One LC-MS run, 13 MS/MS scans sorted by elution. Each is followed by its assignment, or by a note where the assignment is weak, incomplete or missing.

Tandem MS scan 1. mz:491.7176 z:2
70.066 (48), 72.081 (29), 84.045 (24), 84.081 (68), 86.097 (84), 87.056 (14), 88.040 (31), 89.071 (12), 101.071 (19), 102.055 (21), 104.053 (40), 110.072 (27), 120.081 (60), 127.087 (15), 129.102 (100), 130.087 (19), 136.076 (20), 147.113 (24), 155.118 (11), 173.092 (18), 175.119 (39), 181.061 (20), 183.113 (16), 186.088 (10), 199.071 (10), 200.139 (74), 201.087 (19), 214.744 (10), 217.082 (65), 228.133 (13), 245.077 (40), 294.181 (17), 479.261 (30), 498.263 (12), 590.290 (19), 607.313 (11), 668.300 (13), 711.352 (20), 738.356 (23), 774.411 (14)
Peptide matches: {"DEMQGQFK": 0.90}
Marked peaks:
- 84.045: E-H2O immonium
- 84.081: K-NH3 immonium
- 88.040: a1
- 101.071: Q immonium
- 102.055: E immonium
- 104.053: M immonium
- 120.081: F immonium
- 129.102: y1-H2O
- 130.087: y1-NH3
- 147.113: y1
- 217.082: a2
- 245.077: b2
- 294.181: y2
- 479.261: y4
- 590.290: y5-NH3
- 607.313: y5
- 738.356: y6

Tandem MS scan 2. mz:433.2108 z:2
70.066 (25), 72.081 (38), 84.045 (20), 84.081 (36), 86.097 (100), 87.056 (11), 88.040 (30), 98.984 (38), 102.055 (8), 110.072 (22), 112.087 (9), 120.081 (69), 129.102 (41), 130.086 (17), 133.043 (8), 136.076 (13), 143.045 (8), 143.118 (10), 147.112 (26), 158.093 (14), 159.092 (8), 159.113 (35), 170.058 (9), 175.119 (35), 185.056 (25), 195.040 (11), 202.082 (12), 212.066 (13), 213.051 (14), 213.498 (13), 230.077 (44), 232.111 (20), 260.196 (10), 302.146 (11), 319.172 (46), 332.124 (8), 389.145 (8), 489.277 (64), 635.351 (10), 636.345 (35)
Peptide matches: {"DNFGLGSR": 0.75, "another sequence or form": 0.25}
Marked peaks:
- 86.097: L/I immonium
- 87.056: N immonium
- 88.040: a1
- 112.087: R-NH3 immonium
- 120.081: F immonium
- 158.093: y1-NH3
- 175.119: y1
- 202.082: a2
- 212.066: b2-H2O
- 213.051: b2-NH3
- 230.077: b2
- 302.146: y3-NH3
- 319.172: y3
- 489.277: y5
- 636.345: y6

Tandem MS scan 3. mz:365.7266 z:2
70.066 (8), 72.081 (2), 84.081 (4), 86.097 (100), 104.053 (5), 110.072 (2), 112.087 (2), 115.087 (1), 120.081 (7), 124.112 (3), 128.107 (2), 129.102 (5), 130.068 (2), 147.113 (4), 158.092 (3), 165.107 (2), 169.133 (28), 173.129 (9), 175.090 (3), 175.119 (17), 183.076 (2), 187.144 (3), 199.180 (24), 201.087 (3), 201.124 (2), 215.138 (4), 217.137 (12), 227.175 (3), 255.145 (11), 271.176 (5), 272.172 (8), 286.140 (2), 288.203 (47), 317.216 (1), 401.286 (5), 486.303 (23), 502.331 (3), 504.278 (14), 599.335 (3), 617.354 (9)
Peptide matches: no confident match

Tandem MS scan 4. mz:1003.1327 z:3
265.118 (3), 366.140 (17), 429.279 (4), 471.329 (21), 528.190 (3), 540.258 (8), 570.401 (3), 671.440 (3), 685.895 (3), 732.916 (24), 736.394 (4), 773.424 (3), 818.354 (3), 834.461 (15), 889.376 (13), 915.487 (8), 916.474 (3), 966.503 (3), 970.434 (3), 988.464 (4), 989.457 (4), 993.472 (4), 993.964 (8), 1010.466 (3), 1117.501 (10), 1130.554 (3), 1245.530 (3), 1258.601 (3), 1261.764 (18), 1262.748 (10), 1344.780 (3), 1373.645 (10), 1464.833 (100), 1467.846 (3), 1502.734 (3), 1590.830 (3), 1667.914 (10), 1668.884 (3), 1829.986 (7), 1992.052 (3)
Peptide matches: {"EAMGVVQHHDGVSGTEKQEVAYDYAMR": 0.90}
Marked peaks:
- 540.258: y4
- 818.354: y6
- 889.376: y7
- 970.434: y8-H2O
- 988.464: y8
- 989.457: b9
- 1010.466: b19^2
- 1117.501: y9
- 1373.645: y11

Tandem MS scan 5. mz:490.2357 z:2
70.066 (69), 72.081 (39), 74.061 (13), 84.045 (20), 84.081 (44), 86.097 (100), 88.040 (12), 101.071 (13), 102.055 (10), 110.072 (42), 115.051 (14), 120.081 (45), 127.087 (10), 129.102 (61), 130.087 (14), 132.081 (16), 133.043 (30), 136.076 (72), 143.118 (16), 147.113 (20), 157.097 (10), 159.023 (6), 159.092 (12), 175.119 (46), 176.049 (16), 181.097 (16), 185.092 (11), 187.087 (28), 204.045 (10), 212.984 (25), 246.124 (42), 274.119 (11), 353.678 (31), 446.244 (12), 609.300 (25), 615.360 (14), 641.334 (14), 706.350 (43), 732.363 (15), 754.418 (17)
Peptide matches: {"SWPGGSGGFK": 0.70, "another sequence or form": 0.30}
Marked peaks:
- 70.066: P immonium
- 84.081: K-NH3 immonium
- 120.081: F immonium
- 129.102: y1-H2O
- 130.087: y1-NH3
- 147.113: y1
- 159.092: W immonium
- 246.124: a2
- 274.119: b2
- 353.678: y8^2
- 609.300: y7
- 706.350: y8

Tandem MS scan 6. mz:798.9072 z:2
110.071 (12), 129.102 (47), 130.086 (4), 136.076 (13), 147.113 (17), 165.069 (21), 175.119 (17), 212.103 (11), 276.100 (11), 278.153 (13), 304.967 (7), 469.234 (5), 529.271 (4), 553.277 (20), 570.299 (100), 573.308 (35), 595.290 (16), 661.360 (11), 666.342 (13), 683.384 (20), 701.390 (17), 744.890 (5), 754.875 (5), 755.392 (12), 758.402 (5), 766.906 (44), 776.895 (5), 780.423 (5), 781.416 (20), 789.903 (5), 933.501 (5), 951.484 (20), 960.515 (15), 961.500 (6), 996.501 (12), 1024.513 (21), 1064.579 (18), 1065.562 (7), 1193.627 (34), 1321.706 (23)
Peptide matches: none found

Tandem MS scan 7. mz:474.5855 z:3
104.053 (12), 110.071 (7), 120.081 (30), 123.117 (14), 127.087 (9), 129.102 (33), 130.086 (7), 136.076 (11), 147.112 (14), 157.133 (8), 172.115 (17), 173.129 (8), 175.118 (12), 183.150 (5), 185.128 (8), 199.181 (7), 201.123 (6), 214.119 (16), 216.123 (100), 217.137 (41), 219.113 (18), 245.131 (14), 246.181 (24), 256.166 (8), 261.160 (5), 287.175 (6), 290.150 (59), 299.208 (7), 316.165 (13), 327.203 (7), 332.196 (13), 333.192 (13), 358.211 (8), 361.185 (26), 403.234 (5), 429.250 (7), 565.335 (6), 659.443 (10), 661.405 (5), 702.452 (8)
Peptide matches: no peptide assigned

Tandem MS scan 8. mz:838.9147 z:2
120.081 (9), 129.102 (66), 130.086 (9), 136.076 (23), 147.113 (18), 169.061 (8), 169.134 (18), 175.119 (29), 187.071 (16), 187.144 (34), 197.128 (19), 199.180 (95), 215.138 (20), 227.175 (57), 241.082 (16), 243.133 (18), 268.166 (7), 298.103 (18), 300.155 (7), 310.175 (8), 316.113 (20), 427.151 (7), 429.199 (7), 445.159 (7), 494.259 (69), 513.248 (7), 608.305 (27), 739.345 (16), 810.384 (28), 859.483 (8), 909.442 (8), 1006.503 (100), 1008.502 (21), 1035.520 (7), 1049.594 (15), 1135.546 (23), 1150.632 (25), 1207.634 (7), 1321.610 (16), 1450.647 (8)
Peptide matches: none found

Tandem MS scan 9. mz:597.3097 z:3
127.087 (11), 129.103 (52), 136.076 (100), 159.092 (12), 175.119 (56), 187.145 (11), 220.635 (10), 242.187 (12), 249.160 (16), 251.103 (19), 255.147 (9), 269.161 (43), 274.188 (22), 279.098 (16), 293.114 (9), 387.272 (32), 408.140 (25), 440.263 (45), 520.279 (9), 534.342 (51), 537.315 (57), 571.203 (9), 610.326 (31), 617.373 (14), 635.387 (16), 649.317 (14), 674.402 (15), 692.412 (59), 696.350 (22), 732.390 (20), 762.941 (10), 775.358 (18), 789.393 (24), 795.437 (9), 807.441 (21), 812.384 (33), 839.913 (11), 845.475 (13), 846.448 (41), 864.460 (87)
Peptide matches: unknown

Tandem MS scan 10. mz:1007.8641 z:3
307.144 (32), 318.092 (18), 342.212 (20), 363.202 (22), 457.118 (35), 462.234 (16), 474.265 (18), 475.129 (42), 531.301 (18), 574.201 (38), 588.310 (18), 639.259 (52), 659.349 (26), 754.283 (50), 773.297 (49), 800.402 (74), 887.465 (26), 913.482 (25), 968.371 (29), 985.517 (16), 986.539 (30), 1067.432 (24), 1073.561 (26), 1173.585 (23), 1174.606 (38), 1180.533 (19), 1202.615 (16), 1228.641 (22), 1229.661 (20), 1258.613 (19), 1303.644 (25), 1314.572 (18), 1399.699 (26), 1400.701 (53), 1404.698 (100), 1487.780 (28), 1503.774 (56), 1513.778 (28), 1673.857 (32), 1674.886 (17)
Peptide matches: unassigned

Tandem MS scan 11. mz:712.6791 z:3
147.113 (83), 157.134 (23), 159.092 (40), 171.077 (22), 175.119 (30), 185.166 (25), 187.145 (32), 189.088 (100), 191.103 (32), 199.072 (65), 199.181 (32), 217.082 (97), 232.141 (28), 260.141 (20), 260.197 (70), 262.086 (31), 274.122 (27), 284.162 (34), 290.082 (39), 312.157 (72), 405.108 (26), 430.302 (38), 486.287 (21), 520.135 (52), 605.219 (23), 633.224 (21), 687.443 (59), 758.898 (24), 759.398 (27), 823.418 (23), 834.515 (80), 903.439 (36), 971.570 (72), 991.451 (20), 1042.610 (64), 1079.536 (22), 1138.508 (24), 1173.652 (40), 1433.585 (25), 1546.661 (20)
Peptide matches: unidentified

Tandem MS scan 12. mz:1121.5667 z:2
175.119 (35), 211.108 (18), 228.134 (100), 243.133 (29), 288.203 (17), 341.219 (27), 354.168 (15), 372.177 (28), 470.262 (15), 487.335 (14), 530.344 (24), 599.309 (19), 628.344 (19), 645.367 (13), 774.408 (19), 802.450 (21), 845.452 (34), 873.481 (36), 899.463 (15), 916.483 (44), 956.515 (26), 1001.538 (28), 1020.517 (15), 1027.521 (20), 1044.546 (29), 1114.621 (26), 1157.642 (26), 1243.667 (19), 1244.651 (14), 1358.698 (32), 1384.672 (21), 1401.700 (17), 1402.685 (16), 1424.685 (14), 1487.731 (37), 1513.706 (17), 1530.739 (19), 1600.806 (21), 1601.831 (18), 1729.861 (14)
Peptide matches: not identified

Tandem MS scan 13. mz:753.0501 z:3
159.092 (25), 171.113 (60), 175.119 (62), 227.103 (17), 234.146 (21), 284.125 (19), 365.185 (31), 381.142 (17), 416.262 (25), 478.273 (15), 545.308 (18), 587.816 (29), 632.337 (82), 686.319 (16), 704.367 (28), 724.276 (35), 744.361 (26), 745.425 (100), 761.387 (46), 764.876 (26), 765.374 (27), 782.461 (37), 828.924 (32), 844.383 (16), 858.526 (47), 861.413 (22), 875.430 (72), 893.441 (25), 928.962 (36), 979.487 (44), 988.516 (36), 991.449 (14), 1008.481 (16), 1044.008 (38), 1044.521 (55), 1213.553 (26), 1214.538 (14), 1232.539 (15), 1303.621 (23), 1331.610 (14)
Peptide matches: no confident match
Part of the spectrum fits: GFEEWLLSELQR, charge 2, m/z 753.88; its peaks: y1 175.119, y3 416.262, y4 545.308, y5 632.337, y6 745.425, b7 875.430

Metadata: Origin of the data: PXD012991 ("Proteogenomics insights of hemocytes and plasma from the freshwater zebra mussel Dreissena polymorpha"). Source species: Dreissena polymorpha. The sample was digested using trypsin. Spectra from Q Exactive.